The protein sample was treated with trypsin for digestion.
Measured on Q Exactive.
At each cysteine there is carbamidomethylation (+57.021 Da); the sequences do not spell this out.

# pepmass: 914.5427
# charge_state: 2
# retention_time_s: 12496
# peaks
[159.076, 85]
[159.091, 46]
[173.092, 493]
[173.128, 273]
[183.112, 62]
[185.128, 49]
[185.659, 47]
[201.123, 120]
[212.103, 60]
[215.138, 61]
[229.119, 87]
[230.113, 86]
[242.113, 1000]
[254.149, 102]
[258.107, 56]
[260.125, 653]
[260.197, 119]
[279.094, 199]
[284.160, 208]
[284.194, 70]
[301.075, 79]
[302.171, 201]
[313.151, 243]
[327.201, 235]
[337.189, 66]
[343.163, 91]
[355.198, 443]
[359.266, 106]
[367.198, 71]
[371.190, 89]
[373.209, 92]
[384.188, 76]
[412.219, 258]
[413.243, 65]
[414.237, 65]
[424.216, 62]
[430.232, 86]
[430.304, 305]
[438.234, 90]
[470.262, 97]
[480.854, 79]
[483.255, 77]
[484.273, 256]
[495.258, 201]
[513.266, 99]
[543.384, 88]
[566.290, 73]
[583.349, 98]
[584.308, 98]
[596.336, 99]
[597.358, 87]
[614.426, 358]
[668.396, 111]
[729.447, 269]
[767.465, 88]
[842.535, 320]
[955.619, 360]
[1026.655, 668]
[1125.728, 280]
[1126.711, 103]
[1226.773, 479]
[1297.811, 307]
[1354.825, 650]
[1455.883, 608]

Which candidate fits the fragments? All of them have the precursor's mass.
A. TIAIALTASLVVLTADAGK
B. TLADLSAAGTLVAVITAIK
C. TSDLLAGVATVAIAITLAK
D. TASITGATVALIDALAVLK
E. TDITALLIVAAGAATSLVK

D, which is TASITGATVALIDALAVLK. How many b and y ions match? 1 for A, 2 for B, 0 for C, 17 for D and 1 for E.

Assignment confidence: confident
Identified fragments: 159.08 (int AS), 173.09 (b2+), 173.13 (int SI-CO), 183.11 (int SI-H2O), 185.13 (int AL), 201.12 (int SI), 212.10 (int TGA-H2O), 215.14 (int IT), 229.12 (int ID), 230.11 (int TGA), 242.11 (b3-H2O+), 260.13 (b3+), 260.20 (y2+), 284.16 (int SIT-H2O), 302.17 (int SIT), 355.20 (b4-H2O+), 359.27 (y3+), 371.19 (int DALA), 373.21 (b4+), 413.24 (int ALID), 430.30 (y4+), 513.27 (b6-H2O+), 543.38 (y5+), 584.31 (b7-H2O+), 614.43 (y6+), 729.45 (y7+), 842.54 (y8+), 955.62 (y9+), 1026.66 (y10+), 1125.73 (y11+), 1226.77 (y12+), 1297.81 (y13+), 1354.83 (y14+), 1455.88 (y15+)